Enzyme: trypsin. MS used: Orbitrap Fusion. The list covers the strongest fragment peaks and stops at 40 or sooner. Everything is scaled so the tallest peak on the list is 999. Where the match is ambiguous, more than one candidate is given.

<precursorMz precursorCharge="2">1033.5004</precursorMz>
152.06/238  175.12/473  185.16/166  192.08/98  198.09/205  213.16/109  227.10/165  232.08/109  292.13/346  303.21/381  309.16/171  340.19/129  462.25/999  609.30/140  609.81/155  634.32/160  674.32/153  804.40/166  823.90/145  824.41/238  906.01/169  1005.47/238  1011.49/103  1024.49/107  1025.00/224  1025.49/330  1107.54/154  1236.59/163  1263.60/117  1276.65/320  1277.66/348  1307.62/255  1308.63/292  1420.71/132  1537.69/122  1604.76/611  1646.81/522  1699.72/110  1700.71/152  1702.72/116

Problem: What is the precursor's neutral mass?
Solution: Neutral mass: 2064.986 Da; formula: (m/z − 1.00728) × 2.

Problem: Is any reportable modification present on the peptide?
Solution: Modifications to report: none.

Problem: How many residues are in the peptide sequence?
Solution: A total of 18 residues.

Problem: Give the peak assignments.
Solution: [(175.12, "y1"), (292.13, "b3"), (303.21, "y2"), (340.19, "int PEI"), (634.32, "y5"), (823.90, "y14 2+"), (824.41, "y14 2+ 13C"), (1024.49, "parent-H2O 2+"), (1025.00, "parent-H2O 2+ 13C"), (1107.54, "y9"), (1236.59, "y10"), (1307.62, "y11"), (1308.63, "y11 13C"), (1420.71, "y12"), (1646.81, "y14")]

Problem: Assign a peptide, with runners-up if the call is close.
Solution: AGYQPEIAESWTVSEDKR
Match confidence: 0.90

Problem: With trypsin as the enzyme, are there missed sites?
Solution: Missed cleavage count: 1; located after K17.